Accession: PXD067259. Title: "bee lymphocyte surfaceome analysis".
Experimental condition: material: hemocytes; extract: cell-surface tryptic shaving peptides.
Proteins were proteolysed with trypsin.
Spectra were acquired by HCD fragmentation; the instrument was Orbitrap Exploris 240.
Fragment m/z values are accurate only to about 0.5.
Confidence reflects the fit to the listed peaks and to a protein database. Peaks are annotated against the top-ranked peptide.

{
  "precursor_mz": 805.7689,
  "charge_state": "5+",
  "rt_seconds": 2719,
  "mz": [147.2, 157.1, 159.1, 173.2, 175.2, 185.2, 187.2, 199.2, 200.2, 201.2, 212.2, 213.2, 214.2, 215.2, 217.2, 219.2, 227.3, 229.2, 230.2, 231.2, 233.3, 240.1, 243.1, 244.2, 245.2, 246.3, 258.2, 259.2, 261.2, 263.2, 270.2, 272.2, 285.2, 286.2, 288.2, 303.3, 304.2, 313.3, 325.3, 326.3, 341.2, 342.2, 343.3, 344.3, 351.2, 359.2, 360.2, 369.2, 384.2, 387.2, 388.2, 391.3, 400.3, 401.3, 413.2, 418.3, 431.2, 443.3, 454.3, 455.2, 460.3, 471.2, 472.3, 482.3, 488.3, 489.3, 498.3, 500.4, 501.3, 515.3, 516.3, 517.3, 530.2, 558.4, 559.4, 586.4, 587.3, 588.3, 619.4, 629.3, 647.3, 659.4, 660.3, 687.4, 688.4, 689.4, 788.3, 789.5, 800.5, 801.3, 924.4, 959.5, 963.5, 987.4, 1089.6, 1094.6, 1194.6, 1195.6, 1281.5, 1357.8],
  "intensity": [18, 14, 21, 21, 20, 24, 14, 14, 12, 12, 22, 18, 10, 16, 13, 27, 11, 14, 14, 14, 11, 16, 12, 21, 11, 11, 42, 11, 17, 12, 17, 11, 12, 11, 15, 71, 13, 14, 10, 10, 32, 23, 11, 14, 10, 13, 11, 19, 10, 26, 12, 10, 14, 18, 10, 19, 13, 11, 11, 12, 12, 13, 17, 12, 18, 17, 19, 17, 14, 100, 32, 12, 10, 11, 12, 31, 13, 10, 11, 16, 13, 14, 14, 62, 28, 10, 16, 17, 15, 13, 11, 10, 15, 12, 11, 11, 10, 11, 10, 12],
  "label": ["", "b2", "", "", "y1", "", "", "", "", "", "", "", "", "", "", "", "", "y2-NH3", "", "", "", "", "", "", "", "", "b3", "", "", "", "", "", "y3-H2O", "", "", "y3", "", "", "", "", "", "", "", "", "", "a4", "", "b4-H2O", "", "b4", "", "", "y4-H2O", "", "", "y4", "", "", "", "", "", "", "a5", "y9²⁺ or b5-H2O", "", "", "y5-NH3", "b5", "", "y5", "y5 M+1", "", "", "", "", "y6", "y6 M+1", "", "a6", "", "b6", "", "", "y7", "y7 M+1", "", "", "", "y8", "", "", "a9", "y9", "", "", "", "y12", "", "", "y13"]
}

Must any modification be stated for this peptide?
None to report.

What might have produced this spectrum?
{"VGTEIFPNEFTSGDGAPAHHDFGHFYGSSYITAPDGAR": "99%"}

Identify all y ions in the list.
y1, y3, y4, y5, y6, y7, y8, y9, y12 and y13.